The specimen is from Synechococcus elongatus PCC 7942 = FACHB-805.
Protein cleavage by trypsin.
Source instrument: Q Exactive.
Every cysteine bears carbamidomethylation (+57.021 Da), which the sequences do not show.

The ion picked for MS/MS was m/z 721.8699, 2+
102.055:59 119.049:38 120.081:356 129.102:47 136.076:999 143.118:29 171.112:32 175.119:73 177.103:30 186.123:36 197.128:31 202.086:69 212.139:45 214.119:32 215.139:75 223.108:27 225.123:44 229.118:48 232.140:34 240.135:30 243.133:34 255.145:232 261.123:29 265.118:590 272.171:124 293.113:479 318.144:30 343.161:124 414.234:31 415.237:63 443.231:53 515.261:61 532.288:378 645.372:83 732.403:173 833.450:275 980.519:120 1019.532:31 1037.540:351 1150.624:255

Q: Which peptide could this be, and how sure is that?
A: YELGFTSLPYPR (prob. 0.99)

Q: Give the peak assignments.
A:
175.119,y1
272.171,y2
532.288,y4
645.372,y5
732.403,y6
833.450,y7
980.519,y8
1037.540,y9
1150.624,y10
293.113,b2
255.145,y2-NH3
515.261,y4-NH3
1019.532,y9-H2O
265.118,a2
143.118,LG-CO internal
171.112,LG internal
215.139,EL-CO internal
225.123,EL-H2O internal
243.133,EL internal
261.123,PY internal
102.055,imm E
120.081,imm F
136.076,imm Y

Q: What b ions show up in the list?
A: b2.